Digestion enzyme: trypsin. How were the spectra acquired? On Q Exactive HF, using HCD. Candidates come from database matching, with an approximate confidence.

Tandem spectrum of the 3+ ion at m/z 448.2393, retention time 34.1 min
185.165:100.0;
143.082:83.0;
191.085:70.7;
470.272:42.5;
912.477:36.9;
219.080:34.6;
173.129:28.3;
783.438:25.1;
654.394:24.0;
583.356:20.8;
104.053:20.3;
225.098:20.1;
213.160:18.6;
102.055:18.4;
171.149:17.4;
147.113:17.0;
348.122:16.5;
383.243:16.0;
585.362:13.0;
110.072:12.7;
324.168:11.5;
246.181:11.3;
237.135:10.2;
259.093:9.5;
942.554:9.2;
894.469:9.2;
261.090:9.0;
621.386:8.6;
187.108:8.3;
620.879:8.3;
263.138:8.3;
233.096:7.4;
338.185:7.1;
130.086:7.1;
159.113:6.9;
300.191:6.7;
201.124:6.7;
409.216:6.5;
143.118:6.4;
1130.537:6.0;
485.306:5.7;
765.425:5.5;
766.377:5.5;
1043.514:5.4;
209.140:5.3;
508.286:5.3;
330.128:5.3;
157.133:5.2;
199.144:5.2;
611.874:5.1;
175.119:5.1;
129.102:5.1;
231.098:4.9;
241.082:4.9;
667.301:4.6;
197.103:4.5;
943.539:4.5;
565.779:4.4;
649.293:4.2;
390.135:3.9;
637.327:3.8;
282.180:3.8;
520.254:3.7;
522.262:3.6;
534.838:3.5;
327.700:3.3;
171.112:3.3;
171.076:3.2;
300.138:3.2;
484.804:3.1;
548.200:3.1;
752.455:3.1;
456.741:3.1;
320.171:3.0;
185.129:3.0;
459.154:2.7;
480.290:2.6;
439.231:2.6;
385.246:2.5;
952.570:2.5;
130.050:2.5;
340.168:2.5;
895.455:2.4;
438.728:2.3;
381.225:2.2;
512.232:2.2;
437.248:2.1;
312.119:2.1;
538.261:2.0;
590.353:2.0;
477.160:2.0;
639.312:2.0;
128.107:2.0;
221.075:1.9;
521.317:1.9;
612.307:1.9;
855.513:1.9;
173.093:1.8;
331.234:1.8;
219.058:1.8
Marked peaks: 102.055 imm(E), 104.053 imm(M), 110.072 imm(H), 129.102 y1-H2O, 130.086 y1-NH3, 147.113 y1, 157.133 AI-CO internal, 159.113 VS-CO internal, 173.129 IS-CO internal, 185.129 AI internal, 185.165 a2, 187.108 VS internal, 191.085 SM-CO internal, 197.103 SH-CO internal, 201.124 IS internal, 209.140 HV-CO internal, 213.160 b2, 219.080 SM internal, 225.098 SH internal, 231.098 EE-CO internal, 233.096 ME-CO internal, 237.135 HV internal, 241.082 EE-H2O internal, 246.181 y2, 259.093 EE internal, 261.090 ME internal, 282.180 b3-H2O, 300.191 b3, 312.119 EEA-H2O internal, 320.171 ISH-H2O internal, 324.168 SHV internal, 327.700 y6²⁺, 330.128 EEA internal, 338.185 ISH internal, 348.122 SME internal, 383.243 y3, 390.135 MEE internal, 409.216 AISH internal, 437.248 ISHV internal, 456.741 y8²⁺, 470.272 y4, 522.262 y9²⁺, 565.779 y10²⁺, 583.356 y5, 654.394 y6, 765.425 y7-H2O, 783.438 y7, 894.469 y8-H2O, 895.455 y8-NH3, 912.477 y8, 1043.514 y9
Possible sequences:
- IVSMEEAISHVK 99%
Mods: none
Chemical formula: C58H99N15O19S
Error: -0.1 ppm
Explained intensity: 72%
Measured neutral mass: 1341.696 Da
Order not shown by the fragments: I1-V2